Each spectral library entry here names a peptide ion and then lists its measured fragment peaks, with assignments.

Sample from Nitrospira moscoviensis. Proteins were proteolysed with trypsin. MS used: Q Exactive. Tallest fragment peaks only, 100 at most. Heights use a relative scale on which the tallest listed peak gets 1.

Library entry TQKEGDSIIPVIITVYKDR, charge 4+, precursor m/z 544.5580
1. 159.077|0.03 internal-EG-CO
2. 159.092|0.07
3. 169.134|0.88 internal-PV-CO
4. 173.129|0.10 internal-SI-CO
5. 175.119|0.34 y1
6. 183.151|0.03 internal-IP-CO
7. 185.165|0.10 internal-VI-CO
8. 187.072|0.06 internal-EG
9. 187.145|0.02 internal-IT-CO
10. 195.077|0.04
11. 197.129|1.00 internal-PV
12. 199.181|0.15 internal-II-CO
13. 201.124|0.05 internal-SI
14. 211.144|0.04 internal-IP
15. 213.160|0.07 internal-VI
16. 215.140|0.03 internal-IT
17. 219.174|0.06
18. 227.176|0.06 internal-II
19. 230.114|0.13 b2
20. 240.135|0.04
21. 290.146|0.07 y2
22. 291.155|0.02 y4^2
23. 292.166|0.04 internal-YK
24. 296.198|0.03
25. 310.213|0.50 internal-IPV
26. 328.222|0.03 internal-IIT
27. 329.157|0.02
28. 341.185|0.02 b3-NH3
29. 355.163|0.02
30. 358.209|0.02 b3
31. 364.186|0.02 internal-TVY
32. 364.661|0.03 b7-H2O^2
33. 371.121|0.03
34. 373.671|0.02 b7^2
35. 384.189|0.02
36. 389.131|0.02 internal-EGDS
37. 391.214|0.06 y6^2
38. 393.251|0.02
39. 395.303|0.05
40. 398.697|0.02
41. 401.216|0.03 y3-NH3
42. 401.910|0.08 y10^3
43. 407.207|0.05
44. 409.280|0.02
45. 411.260|0.02 internal-SIIP
46. 412.181|0.03
47. 416.216|0.10
48. 418.242|0.09 y3
49. 423.297|0.08 internal-IIPV
50. 428.226|0.03
51. 430.193|0.05 internal-KEGD
52. 447.757|0.06 y7^2
53. 456.210|0.02
54. 458.309|0.02
55. 484.204|0.03
56. 487.248|0.05 b4
57. 495.294|0.02 y8-H2O^2
58. 499.213|0.05
59. 504.299|0.17 y8^2
60. 506.334|0.05
61. 517.227|0.13
62. 523.288|0.02
63. 524.345|0.04 internal-PVIIT
64. 529.347|0.03
65. 553.833|0.07 y9^2
66. 564.282|0.04 y4-NH3
67. 581.305|0.32 y4
68. 584.307|0.02
69. 591.290|0.05
70. 595.273|0.02
71. 600.389|0.03
72. 602.366|0.18
73. 605.402|0.02
74. 612.299|0.11
75. 630.311|0.29
76. 641.284|0.03 b6-H2O
77. 659.303|0.06 b6
78. 680.374|0.23 y5
79. 701.432|0.04
80. 710.318|0.02
81. 727.362|0.03
82. 728.322|0.10 b7-H2O
83. 743.393|0.04
84. 746.332|0.17 b7
85. 764.396|0.03 y6-NH3
86. 777.370|0.02
87. 781.422|0.73 y6
88. 788.469|0.09
89. 823.398|0.02
90. 824.388|0.03
91. 831.419|0.04 a8
92. 841.405|0.09 b8-H2O
93. 859.416|0.19 b8
94. 877.486|0.03 y7-NH3
95. 894.505|0.58 y7
96. 972.540|0.03
97. 990.566|0.03 y8-NH3
98. 1007.590|0.52 y8
99. 1106.657|0.11 y9
100. 1203.703|0.02 y10
Match probability: 99%

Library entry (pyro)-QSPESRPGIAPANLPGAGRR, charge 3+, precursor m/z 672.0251
1. 141.102|0.05
2. 143.117|0.06
3. 147.113|0.29
4. 169.060|0.07
5. 169.097|0.16
6. 171.113|0.07
7. 173.128|0.07
8. 175.120|0.65 y1
9. 183.113|0.05
10. 183.149|0.16
11. 185.092|0.06
12. 186.088|0.21 internal-GAG
13. 187.071|0.06
14. 191.117|0.14
15. 200.139|0.09
16. 207.113|0.10
17. 211.145|0.21
18. 219.112|0.12
19. 226.119|0.05 internal-PGA
20. 227.102|0.17
21. 228.133|0.09
22. 235.144|0.16
23. 242.149|0.09 internal-GIA
24. 244.166|0.06
25. 255.145|0.07
26. 258.144|0.06
27. 260.196|0.08
28. 263.139|0.06
29. 268.165|0.06 internal-PGI
30. 283.140|0.38 internal-PAN
31. 296.124|0.05 b3
32. 298.668|0.07 y6-NH3^2
33. 307.181|0.61 y6^2
34. 314.144|0.12
35. 317.220|0.08
36. 333.178|0.55
37. 339.201|0.08 internal-PGIA
38. 340.187|0.13
39. 348.155|0.07
40. 354.174|0.07
41. 397.214|0.10
42. 404.720|0.05
43. 413.167|0.26
44. 413.217|0.07
45. 418.265|0.07
46. 420.270|0.05
47. 431.174|0.05
48. 439.242|0.20 internal-PGAGR
49. 442.253|0.05 y4-NH3
50. 444.208|0.07
51. 453.211|0.08
52. 457.254|0.24
53. 462.221|0.22
54. 498.258|0.15
55. 499.276|0.07 y5-NH3
56. 504.789|0.09 y10^2
57. 516.302|0.10 y5
58. 526.253|0.39
59. 541.266|0.12
60. 544.258|0.18
61. 559.273|1.00
62. 571.328|0.07
63. 583.794|0.06
64. 584.283|0.05
65. 595.342|0.07
66. 596.330|0.29 y6-NH3
67. 613.354|0.77 y6
68. 654.346|0.55
69. 666.688|0.07
70. 668.300|0.17 b6
71. 673.887|0.25 y14^2
72. 782.521|0.08
73. 794.413|0.07
74. 795.429|0.12
75. 796.420|0.06
76. 801.398|0.07
77. 822.377|0.11 b8
78. 826.482|0.28
79. 857.433|0.06
80. 858.425|0.05
81. 864.479|0.05
82. 922.483|0.07
83. 923.485|0.12
84. 925.542|0.05
85. 929.974|0.07
86. 935.458|0.20 b9
87. 978.509|0.20
88. 1006.496|0.48 b10
89. 1081.550|0.16
90. 1082.550|0.24
91. 1166.636|0.10
92. 1167.643|0.16
93. 1174.583|0.14 b12
94. 1195.635|0.09
95. 1242.651|0.05
96. 1260.634|0.08 a13
97. 1288.622|0.38 b13
98. 1373.713|0.15 a14
99. 1401.710|0.08 b14
100. 2029.259|0.06
Match probability: 99%